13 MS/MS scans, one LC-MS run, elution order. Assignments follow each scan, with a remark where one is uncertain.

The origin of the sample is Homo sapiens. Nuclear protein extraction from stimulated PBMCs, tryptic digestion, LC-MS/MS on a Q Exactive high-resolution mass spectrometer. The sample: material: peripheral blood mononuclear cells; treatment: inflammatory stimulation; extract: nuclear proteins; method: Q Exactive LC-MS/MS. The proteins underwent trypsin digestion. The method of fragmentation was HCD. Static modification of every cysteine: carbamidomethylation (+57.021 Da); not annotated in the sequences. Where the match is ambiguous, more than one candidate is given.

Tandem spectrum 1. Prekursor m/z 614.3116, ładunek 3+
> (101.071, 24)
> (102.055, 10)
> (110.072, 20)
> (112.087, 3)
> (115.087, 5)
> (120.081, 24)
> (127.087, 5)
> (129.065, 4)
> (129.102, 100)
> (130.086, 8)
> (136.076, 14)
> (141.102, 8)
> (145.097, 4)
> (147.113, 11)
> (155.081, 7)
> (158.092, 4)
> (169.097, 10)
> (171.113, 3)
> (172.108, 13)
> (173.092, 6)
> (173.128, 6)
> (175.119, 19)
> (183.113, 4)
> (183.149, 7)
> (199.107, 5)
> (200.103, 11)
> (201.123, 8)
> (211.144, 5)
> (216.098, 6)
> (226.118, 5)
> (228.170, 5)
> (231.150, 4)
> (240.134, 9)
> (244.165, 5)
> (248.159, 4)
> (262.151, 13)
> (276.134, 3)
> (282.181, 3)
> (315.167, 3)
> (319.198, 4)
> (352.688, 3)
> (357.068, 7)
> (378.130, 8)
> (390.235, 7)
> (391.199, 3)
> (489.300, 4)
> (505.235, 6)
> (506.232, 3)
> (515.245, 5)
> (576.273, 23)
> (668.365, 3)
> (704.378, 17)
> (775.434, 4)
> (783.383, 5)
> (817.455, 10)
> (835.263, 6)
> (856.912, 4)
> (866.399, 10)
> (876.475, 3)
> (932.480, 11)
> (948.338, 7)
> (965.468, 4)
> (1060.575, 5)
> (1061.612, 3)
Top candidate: KFDDFQKDLKANESR 99%
Identified fragments: {"101.071": "imm Q", "102.055": "imm E", "112.087": "imm R-NH3", "120.081": "imm F", "158.092": "y1-NH3", "175.119": "y1", "262.151": "y2", "352.688": "y6^2", "378.130": "int. FDD", "391.199": "b3", "505.235": "y4", "506.232": "b4", "576.273": "y5", "704.378": "y6", "783.383": "y13^2", "817.455": "y7", "856.912": "y14^2", "932.480": "y8", "1060.575": "y9"}

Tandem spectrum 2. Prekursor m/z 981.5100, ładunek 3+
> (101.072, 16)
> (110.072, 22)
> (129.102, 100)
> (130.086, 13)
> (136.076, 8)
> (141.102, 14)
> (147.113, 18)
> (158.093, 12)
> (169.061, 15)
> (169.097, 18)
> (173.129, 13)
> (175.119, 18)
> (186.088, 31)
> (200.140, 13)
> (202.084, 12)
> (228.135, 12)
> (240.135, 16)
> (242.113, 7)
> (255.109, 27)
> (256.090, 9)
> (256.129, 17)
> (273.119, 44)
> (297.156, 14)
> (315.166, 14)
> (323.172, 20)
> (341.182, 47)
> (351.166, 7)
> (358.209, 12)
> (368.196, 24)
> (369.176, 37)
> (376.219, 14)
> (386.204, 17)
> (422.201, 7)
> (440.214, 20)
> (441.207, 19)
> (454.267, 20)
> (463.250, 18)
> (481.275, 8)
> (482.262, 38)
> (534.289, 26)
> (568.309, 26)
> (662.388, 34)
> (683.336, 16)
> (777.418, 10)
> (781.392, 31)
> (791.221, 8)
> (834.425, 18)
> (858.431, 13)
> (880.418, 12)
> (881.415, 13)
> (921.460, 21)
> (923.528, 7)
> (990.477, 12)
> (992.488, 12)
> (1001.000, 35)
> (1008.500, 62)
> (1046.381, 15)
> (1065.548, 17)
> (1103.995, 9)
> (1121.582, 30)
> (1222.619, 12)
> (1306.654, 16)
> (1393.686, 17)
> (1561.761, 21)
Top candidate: QGSLIN[Deamidated]SLKPSGPTPASGQLSSGDKASGTAK 50% or QGSLINSLKPSGPTPASGQLSSGDKASGTAK with an M+1 precursor 45%
Deamidation and a 13C precursor both add about 1 Da.
Identified fragments for the first candidate: {"101.072": "a1", "129.102": "y1-H2O", "130.086": "y1-NH3", "141.102": "int. PA-CO", "147.113": "y1", "158.093": "a2", "169.061": "b2-NH3", "169.097": "int. PA", "186.088": "b2", "200.140": "y2-H2O", "242.113": "int. PSG", "255.109": "b3-H2O", "256.090": "b3-NH3", "256.129": "int. GPT", "273.119": "b3", "315.166": "int. DKA", "358.209": "y4-H2O", "368.196": "b4-H2O", "369.176": "b4-NH3", "376.219": "y4", "386.204": "b4", "440.214": "int. PSGPT", "441.207": "int. PASGQ", "463.250": "y5", "481.275": "b5-H2O", "482.262": "b5-NH3", "534.289": "y6", "662.388": "y7", "683.336": "b7-H2O", "777.418": "y8", "781.392": "y17^2", "834.425": "y9", "921.460": "y10", "990.477": "y11-H2O", "992.488": "y22-NH3^2", "1001.000": "y22^2", "1008.500": "y11", "1121.582": "y12", "1222.619": "y26^2", "1306.654": "y14", "1393.686": "y15", "1561.761": "y17"}

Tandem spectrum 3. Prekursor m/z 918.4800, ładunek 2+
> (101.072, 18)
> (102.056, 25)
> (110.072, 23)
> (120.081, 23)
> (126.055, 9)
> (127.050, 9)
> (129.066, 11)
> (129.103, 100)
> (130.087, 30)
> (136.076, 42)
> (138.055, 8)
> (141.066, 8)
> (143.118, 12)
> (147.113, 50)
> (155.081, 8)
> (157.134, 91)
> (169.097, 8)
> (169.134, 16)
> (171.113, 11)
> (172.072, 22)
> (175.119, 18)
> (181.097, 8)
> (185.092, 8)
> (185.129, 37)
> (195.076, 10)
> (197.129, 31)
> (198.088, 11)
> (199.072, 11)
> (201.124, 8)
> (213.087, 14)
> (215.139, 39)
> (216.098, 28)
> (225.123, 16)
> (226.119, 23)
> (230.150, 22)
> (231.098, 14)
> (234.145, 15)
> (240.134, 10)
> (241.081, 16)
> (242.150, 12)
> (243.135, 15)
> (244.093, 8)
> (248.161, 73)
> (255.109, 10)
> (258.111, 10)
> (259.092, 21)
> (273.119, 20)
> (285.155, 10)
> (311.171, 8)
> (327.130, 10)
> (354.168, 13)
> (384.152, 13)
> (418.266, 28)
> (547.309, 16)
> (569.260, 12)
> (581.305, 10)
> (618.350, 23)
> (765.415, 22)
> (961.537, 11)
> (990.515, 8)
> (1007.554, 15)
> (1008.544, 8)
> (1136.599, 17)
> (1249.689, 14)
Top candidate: AIGNTELENKFAEGITK with an M+1 precursor 70% or AIGN[Deamidated]TELENKFAEGITK 20%
Deamidation and a 13C precursor both add about 1 Da.
Identified fragments for the first candidate: {"102.056": "imm E", "120.081": "imm F", "129.103": "y1-H2O", "130.087": "y1-NH3", "147.113": "y1", "157.134": "a2", "185.129": "b2", "230.150": "y2-H2O", "242.150": "b3", "248.161": "y2", "255.109": "int. GNT-H2O", "258.111": "int. AEG", "273.119": "int. GNT", "285.155": "int. IGN", "418.266": "y4", "547.309": "y5", "569.260": "b6-NH3", "618.350": "y6", "765.415": "y7", "1007.554": "y9", "1136.599": "y10", "1249.689": "y11"}

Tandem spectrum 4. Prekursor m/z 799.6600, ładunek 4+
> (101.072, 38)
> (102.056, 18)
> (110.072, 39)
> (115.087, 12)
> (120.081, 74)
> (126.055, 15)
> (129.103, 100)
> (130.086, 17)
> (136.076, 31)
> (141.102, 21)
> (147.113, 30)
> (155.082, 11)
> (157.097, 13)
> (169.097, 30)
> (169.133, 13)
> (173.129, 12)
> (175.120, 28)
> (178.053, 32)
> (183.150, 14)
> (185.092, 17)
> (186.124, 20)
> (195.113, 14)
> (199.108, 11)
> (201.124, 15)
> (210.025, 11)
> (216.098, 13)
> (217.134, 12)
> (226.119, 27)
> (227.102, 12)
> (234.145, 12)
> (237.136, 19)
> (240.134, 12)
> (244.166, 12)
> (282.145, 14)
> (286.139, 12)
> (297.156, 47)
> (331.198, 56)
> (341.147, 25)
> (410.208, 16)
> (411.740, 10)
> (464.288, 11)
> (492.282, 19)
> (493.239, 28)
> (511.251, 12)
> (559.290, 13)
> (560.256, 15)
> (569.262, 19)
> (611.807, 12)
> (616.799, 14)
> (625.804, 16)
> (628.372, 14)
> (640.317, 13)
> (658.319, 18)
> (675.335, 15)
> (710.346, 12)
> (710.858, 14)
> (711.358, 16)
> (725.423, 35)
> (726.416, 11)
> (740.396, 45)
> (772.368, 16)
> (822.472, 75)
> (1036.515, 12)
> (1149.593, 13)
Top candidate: VHDKETPQDSLVAPAQPPSQTFPPPSLPSK 90%
Identified fragments: {"101.072": "imm Q", "102.056": "imm E", "110.072": "imm H", "120.081": "imm F", "129.103": "y1-H2O", "130.086": "y1-NH3", "147.113": "y1", "157.097": "y3-H2O^2", "234.145": "y2", "237.136": "b2", "240.134": "int. APA", "282.145": "int. PPS", "297.156": "int. PAQ", "331.198": "y3", "341.147": "int. PQD", "411.740": "y8^2", "492.282": "int. PPPSL", "511.251": "int. PPSQT", "560.256": "b10-H2O^2", "569.262": "b10^2", "616.799": "b11-H2O^2", "625.804": "b11^2", "628.372": "y6", "658.319": "int. PPSQTF", "675.335": "b12^2", "710.346": "b6", "710.858": "b13^2", "711.358": "b13^2 iso1", "725.423": "y7", "740.396": "y14^2", "822.472": "y8"}

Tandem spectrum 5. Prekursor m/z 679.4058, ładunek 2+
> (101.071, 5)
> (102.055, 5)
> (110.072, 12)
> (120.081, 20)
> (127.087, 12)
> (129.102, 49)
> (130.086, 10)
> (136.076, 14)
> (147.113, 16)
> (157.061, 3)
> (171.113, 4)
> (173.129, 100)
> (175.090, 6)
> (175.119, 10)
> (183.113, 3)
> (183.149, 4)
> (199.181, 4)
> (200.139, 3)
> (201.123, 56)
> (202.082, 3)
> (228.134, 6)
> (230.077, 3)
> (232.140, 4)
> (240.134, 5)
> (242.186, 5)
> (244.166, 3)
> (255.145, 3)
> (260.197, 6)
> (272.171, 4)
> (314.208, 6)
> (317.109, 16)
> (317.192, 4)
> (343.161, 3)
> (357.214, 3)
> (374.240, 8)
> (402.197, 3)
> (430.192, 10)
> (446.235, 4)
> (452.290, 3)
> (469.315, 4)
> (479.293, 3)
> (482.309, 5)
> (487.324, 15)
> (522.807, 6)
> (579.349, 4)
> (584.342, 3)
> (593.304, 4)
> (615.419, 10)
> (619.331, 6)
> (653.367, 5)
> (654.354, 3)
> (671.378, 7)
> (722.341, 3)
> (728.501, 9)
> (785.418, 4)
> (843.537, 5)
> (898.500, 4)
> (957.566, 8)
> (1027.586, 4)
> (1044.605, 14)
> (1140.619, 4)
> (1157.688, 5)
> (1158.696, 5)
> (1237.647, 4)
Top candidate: SLLSNDLKLNLK 99%
Identified fragments: {"129.102": "y1-H2O", "130.086": "y1-NH3", "147.113": "y1", "173.129": "a2", "183.113": "b2-H2O", "200.139": "int. LN-CO", "201.123": "b2", "202.082": "int. SN", "228.134": "int. LN", "230.077": "int. ND", "242.186": "y2-H2O", "260.197": "y2", "314.208": "b3", "317.109": "int. SND", "343.161": "int. NDL", "357.214": "y3-NH3", "374.240": "y3", "430.192": "int. LSND", "469.315": "y4-H2O", "479.293": "y8^2", "487.324": "y4", "522.807": "y9^2", "579.349": "y10^2", "615.419": "y5", "728.501": "y6", "843.537": "y7", "957.566": "y8", "1027.586": "y9-NH3", "1044.605": "y9", "1157.688": "y10", "1158.696": "y10 iso1"}

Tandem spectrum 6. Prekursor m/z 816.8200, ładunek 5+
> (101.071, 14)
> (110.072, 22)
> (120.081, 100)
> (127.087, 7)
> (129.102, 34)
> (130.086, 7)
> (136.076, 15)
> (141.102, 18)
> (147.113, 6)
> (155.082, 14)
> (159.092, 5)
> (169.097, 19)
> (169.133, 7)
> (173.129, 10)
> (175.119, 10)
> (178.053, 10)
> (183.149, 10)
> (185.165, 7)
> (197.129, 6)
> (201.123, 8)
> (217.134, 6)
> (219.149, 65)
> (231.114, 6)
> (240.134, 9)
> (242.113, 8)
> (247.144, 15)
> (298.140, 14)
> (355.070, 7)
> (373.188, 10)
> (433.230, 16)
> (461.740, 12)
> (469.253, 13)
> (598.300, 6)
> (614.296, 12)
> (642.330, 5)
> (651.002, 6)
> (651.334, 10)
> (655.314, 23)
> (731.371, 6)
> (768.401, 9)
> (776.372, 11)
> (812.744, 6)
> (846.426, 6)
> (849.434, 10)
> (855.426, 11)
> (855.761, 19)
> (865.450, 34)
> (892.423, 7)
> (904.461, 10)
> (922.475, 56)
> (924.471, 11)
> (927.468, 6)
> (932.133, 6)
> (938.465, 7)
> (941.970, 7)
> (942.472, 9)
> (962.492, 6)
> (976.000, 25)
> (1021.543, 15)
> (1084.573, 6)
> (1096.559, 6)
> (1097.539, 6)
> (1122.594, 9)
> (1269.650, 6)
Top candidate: FVPAEMGTHTVSVKYKGQHVPGSPFQFTVGPLGEGGAHK with an M+1 precursor 90%
Identified fragments: {"101.071": "imm Q", "110.072": "imm H", "120.081": "imm F", "127.087": "int. PG-CO", "129.102": "y1-H2O", "130.086": "y1-NH3", "136.076": "imm Y", "141.102": "int. PA-CO", "147.113": "y1", "155.082": "int. PG", "169.097": "int. PA", "169.133": "int. VP-CO", "173.129": "int. TV-CO", "197.129": "int. VP", "201.123": "int. TV", "219.149": "a2", "242.113": "int. PGS", "247.144": "b2", "298.140": "int. PAE", "373.188": "int. PFQ", "433.230": "y9^2", "461.740": "y10^2", "469.253": "y5", "598.300": "y6", "614.296": "int. PGSPFQ", "655.314": "y7", "768.401": "y8", "865.450": "y9", "904.461": "y10-H2O", "922.475": "y10", "941.970": "y19^2", "942.472": "y19^2 iso1", "1021.543": "y11", "1122.594": "y12", "1269.650": "y13"}

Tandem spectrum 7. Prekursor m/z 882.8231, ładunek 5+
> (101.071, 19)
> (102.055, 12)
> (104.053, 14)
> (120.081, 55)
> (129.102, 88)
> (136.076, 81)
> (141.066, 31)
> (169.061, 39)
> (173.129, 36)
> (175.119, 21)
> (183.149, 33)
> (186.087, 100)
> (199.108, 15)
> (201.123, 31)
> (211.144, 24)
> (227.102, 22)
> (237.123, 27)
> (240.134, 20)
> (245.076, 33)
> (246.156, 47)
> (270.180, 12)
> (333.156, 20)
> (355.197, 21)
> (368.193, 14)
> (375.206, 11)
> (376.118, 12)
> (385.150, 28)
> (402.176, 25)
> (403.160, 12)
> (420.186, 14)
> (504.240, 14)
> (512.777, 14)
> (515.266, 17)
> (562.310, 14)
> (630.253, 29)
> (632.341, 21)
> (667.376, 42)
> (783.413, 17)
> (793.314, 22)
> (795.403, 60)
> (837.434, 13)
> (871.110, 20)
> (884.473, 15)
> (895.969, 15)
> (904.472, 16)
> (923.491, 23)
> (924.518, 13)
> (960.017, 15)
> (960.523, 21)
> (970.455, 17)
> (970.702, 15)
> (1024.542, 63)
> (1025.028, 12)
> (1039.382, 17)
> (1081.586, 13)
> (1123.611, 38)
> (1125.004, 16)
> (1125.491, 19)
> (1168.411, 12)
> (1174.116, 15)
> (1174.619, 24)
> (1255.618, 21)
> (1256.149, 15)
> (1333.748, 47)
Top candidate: ANFSLPEKCDYMDEVTYGELEKEEAQPIVTKYKEEAR 99%
Identified fragments: {"101.071": "imm Q", "102.055": "imm E", "104.053": "imm M", "120.081": "imm F", "136.076": "imm Y", "169.061": "b2-NH3", "173.129": "int. SL-CO", "175.119": "y1", "183.149": "int. LP-CO", "186.087": "b2", "199.108": "int. PE-CO", "201.123": "int. SL", "211.144": "int. LP", "227.102": "int. PE", "245.076": "int. DE", "246.156": "y2", "333.156": "b3", "355.197": "int. PEK", "375.206": "y9^3", "376.118": "int. MDE", "402.176": "b4-H2O", "403.160": "b4-NH3", "420.186": "b4", "504.240": "y4", "512.777": "y8^2", "515.266": "b5-H2O", "562.310": "y9^2", "630.253": "int. PEKCD", "632.341": "y5", "667.376": "y11^2", "793.314": "int. PEKCDY", "795.403": "y6", "837.434": "y21^3", "871.110": "y22^3", "895.969": "y15^2", "923.491": "y7", "960.017": "y16^2", "960.523": "y16^2 iso1", "1024.542": "y8", "1123.611": "y9", "1174.116": "y20^2", "1174.619": "y20^2 iso1", "1333.748": "y11"}

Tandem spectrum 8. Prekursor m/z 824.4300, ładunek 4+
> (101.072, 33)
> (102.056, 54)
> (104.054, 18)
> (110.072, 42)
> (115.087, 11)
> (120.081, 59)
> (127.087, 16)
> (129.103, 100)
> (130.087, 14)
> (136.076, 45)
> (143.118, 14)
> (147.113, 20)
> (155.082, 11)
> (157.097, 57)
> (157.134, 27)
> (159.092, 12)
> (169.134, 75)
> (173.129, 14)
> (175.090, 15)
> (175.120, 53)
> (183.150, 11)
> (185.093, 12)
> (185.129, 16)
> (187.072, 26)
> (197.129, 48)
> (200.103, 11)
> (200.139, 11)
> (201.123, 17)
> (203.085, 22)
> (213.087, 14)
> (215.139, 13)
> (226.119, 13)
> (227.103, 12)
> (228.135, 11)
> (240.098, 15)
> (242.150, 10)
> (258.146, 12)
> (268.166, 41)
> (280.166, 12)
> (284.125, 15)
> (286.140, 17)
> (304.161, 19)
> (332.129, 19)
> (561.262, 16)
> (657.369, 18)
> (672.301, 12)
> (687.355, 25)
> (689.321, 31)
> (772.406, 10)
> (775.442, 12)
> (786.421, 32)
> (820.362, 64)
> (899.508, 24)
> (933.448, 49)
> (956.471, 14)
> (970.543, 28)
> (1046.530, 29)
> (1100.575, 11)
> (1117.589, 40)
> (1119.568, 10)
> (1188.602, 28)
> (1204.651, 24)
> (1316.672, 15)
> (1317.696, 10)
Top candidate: VGEPVALSEEERLKLAQ[Deamidated]QQAALLMQQEER 35% or VGEPVALSEEERLKLAQQ[Deamidated]QAALLMQQEER 35% or VGEPVALSEEERLKLAQQQ[Deamidated]AALLMQQEER 10% or something unlisted 20%
The site of the modification is ambiguous.
Identified fragments for the first candidate: {"101.072": "imm Q", "102.056": "imm E", "104.054": "imm M", "129.103": "a2", "157.097": "b2", "175.120": "y1", "258.146": "a3", "268.166": "int. PVA", "284.125": "int. GEP", "286.140": "b3", "304.161": "y2", "561.262": "y4", "672.301": "y5-NH3", "689.321": "y5", "820.362": "y6", "933.448": "y7", "1046.530": "y8", "1188.602": "y10", "1316.672": "y11"}

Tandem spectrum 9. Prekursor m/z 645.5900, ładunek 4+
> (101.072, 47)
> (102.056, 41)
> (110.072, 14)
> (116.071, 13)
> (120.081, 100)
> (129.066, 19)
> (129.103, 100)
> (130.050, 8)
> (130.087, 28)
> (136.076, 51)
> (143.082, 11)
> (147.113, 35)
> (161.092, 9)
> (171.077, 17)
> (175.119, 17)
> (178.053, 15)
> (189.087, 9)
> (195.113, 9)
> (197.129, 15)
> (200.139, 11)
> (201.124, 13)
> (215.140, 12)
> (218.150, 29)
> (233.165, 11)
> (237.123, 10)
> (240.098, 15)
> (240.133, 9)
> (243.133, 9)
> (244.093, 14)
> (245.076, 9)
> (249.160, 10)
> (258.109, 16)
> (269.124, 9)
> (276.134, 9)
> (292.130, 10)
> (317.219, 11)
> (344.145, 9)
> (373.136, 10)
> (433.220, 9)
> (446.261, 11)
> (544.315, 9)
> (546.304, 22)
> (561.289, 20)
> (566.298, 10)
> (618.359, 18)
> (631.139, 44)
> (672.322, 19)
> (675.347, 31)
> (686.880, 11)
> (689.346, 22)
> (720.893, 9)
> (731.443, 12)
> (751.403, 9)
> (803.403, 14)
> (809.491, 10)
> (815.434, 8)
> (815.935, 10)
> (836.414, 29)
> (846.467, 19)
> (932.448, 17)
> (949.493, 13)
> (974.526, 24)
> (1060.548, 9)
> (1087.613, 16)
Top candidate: ERFIEQEKAKLEQ[Deamidated]LFQDEVAK 70% or ERFIEQEKAKLEQLFQDEVAK with an M+1 precursor 30%
Deamidation and a 13C precursor both add about 1 Da.
Identified fragments for the first candidate: {"101.072": "imm Q", "102.056": "a1", "120.081": "imm F", "129.103": "y1-H2O", "130.087": "y1-NH3", "147.113": "y1", "200.139": "y2-H2O", "201.124": "y2-NH3", "215.140": "int. IE-CO", "218.150": "y2", "240.098": "int. EQ-H2O", "243.133": "int. IE", "244.093": "int. QD", "245.076": "int. DE", "258.109": "int. EQ", "269.124": "b2-NH3", "276.134": "int. FQ", "317.219": "y3", "344.145": "int. DEV", "373.136": "int. QDE", "433.220": "b3", "446.261": "y4", "546.304": "b4", "561.289": "y5", "566.298": "b9^2", "672.322": "y6-NH3", "675.347": "b5", "686.880": "b11^2", "689.346": "y6", "751.403": "b12^2", "803.403": "b6", "836.414": "y7", "932.448": "b7", "949.493": "y8", "1060.548": "b8"}

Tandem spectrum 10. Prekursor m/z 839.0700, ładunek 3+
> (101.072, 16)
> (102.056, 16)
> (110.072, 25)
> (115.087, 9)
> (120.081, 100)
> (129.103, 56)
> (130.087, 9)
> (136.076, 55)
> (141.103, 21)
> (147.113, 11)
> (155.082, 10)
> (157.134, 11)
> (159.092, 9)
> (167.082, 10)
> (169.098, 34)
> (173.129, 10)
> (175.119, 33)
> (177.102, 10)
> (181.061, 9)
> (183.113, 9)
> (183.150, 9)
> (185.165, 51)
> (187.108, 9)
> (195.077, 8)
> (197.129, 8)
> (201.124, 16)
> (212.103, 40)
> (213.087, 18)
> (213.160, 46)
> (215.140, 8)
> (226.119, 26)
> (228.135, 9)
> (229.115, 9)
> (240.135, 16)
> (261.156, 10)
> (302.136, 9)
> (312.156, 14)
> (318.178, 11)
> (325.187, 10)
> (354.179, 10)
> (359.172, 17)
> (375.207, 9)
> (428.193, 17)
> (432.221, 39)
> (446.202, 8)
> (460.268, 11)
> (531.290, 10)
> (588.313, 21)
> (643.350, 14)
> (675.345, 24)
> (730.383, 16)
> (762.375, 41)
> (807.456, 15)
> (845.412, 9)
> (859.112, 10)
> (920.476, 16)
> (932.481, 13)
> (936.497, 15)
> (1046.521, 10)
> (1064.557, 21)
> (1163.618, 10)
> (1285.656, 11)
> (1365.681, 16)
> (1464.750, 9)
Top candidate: ESGFSYPNFSLPAANGLSSGVGGGGGK with an M+1 precursor 90%
Identified fragments: {"102.056": "a1", "120.081": "imm F", "129.103": "y1-H2O", "130.087": "y1-NH3", "136.076": "imm Y", "147.113": "y1", "187.108": "y2-NH3", "240.135": "int. PAA", "261.156": "y3", "318.178": "y4", "354.179": "int. PAAN", "359.172": "int. PNF", "432.221": "y6", "446.202": "int. PNFS", "531.290": "y7", "588.313": "y8", "675.345": "y9", "762.375": "y10", "932.481": "y12", "1046.521": "y13", "1285.656": "y16"}

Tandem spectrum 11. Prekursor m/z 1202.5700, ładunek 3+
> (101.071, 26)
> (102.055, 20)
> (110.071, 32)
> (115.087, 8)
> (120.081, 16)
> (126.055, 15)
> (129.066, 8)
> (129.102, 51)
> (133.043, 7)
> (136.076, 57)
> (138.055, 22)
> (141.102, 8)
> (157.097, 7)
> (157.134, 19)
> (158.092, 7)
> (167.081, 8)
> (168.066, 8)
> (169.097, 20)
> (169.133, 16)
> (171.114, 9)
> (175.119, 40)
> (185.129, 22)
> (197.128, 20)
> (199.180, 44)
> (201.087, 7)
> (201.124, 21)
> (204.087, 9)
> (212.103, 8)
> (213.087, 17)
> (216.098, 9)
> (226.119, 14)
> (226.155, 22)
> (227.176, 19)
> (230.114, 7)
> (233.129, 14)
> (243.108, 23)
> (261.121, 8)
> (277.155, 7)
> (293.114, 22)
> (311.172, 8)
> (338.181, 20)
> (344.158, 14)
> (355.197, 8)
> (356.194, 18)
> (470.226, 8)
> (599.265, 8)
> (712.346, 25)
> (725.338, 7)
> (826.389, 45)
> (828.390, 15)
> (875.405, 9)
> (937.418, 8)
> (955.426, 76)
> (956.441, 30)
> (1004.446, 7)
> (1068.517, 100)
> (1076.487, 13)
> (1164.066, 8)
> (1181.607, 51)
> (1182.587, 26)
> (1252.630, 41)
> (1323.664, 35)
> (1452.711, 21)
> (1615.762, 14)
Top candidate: LLGGQ[Deamidated]TSYQSAGDPKEDELYEAAIIETNCIYR 45% or LLGGQTSYQ[Deamidated]SAGDPKEDELYEAAIIETNCIYR 40% or LLGGQTSYQSAGDPKEDELYEAAIIETNCIYR with an M+1 precursor 5%
Identified fragments for the first candidate: {"101.071": "imm Q", "102.055": "imm E", "129.066": "int. AG", "133.043": "imm C(cam)", "136.076": "imm Y", "157.134": "int. AI-CO", "158.092": "y1-NH3", "171.114": "int. LG", "175.119": "y1", "185.129": "int. AI", "199.180": "a2", "201.087": "int. EA", "213.087": "int. DP", "216.098": "int. QS", "226.155": "int. PK", "227.176": "b2", "277.155": "int. LY", "293.114": "int. YE", "338.181": "y2", "344.158": "int. QSAG", "355.197": "int. PKE", "470.226": "int. DPKE", "599.265": "int. PKEDE", "712.346": "int. PKEDEL", "725.338": "y5", "826.389": "y6", "937.418": "y7-H2O", "955.426": "y7", "1068.517": "y8", "1164.066": "y19^2", "1181.607": "y9", "1252.630": "y10", "1323.664": "y11", "1452.711": "y12", "1615.762": "y13"}

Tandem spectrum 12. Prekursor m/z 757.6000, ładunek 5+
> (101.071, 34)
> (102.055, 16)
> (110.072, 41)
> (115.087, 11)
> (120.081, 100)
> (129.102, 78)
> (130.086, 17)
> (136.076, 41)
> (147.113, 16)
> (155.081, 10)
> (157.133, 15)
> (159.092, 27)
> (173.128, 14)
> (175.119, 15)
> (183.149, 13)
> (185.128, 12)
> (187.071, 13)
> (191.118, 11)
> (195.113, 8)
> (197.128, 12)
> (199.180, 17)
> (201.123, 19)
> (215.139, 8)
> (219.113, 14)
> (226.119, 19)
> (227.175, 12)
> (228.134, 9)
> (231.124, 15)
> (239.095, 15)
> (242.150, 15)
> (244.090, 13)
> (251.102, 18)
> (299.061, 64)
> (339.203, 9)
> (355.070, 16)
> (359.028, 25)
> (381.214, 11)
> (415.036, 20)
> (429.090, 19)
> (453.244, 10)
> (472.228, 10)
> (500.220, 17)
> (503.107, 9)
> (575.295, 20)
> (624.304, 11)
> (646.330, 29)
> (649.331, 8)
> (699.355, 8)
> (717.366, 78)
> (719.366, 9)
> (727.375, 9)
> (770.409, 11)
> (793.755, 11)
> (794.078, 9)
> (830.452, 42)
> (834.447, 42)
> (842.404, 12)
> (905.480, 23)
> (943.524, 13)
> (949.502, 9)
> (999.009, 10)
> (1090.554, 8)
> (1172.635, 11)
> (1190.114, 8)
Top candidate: KHEDFDKAINVQEEKIAALQAFADQLIAAGHYAK with an M+1 precursor 90%
Identified fragments: {"101.071": "imm Q", "102.055": "imm E", "110.072": "imm H", "120.081": "imm F", "129.102": "y1-H2O", "130.086": "y1-NH3", "136.076": "imm Y", "147.113": "y1", "201.123": "y2-NH3", "381.214": "y3", "575.295": "y5", "646.330": "y6", "649.331": "b11^2", "717.366": "y7", "727.375": "b19^3", "793.755": "b21^3", "830.452": "y8", "842.404": "b14^2", "943.524": "y9", "1190.114": "b21^2"}

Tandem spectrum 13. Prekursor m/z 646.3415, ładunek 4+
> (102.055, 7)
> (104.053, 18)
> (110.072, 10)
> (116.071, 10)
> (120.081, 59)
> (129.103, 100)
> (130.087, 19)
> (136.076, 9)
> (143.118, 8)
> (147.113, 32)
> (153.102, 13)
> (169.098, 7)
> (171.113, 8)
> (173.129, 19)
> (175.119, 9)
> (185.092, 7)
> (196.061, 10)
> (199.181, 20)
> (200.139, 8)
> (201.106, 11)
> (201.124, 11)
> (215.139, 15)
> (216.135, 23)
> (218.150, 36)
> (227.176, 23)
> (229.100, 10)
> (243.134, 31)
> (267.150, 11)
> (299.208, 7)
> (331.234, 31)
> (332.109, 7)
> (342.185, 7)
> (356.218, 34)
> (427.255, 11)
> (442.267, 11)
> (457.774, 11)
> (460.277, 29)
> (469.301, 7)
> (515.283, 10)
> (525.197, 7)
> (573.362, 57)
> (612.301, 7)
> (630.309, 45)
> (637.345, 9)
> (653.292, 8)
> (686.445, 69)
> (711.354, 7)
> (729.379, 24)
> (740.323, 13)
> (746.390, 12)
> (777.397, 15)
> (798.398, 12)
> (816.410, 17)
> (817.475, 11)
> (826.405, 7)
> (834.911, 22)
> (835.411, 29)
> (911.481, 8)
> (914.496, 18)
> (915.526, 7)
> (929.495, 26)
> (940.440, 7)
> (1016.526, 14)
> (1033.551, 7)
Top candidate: KGLSEDVSISKFFDDPMLLELAK 99%
Identified fragments: {"102.055": "imm E", "104.053": "imm M", "120.081": "imm F", "129.103": "y1-H2O", "130.087": "y1-NH3", "143.118": "int. GL-CO", "147.113": "y1", "169.098": "b2-NH3", "171.113": "int. GL", "199.181": "int. LL-CO", "200.139": "y2-H2O", "201.106": "int. PM-CO", "201.124": "y2-NH3", "215.139": "int. LE-CO", "216.135": "int. SK", "218.150": "y2", "227.176": "int. LL", "229.100": "int. PM", "243.134": "int. LE", "299.208": "b3", "331.234": "y3", "332.109": "int. SED", "342.185": "int. PML", "356.218": "int. LLE", "427.255": "int. LELA", "442.267": "y4-H2O", "457.774": "y8^2", "460.277": "y4", "469.301": "int. LLEL", "515.283": "b5", "525.197": "int. FFDD", "573.362": "y5", "612.301": "b6-H2O", "630.309": "b6", "637.345": "b12-H2O^2", "686.445": "y6", "729.379": "b7", "777.397": "b14^2", "798.398": "b8-H2O", "816.410": "b8", "834.911": "b15^2", "835.411": "b15^2 iso1", "911.481": "b9-H2O", "929.495": "b9", "940.440": "b17-NH3^2", "1016.526": "b10"}